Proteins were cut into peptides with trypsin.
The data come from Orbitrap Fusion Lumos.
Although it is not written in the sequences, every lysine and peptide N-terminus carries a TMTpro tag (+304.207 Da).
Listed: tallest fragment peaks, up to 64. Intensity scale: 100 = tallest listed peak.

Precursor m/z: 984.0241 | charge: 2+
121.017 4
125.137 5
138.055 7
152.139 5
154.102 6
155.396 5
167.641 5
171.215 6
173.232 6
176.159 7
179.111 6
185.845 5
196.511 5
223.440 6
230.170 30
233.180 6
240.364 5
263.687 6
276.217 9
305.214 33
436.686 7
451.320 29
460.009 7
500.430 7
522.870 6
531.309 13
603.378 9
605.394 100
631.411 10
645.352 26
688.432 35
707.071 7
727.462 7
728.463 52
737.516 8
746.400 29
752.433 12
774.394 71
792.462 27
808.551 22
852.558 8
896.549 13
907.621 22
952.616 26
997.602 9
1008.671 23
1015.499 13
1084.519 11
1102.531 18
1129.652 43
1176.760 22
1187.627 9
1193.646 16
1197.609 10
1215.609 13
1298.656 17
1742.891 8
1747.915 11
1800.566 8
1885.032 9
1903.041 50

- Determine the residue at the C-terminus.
  Residue: lysine (K).

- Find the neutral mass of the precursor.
  1966.034 Da, the result of (m/z minus 1.00728) times 2.

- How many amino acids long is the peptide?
  13 residues long.

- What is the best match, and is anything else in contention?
  PENEPGSSIM[Oxidation]PGK (confidence 0.95)

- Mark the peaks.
  305.214 → cleaved tag
451.320 → y1
531.309 → b2
605.394 → y3
645.352 → b3
688.432 → y4-CH4SO
746.400 → a4
752.433 → y4
774.394 → b4
1015.499 → b7
1084.519 → b8-H2O
1102.531 → b8
1129.652 → y9-CH4SO
1187.627 → a9
1193.646 → y9
1197.609 → b9-H2O
1215.609 → b9
1298.656 → b10-CH4SO

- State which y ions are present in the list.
  y1, y3, y4 and y9.

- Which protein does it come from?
  Fumarate hydratase, mitochondrial (Fh, P97807), residues 356 to 368.

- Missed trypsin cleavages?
  None were missed.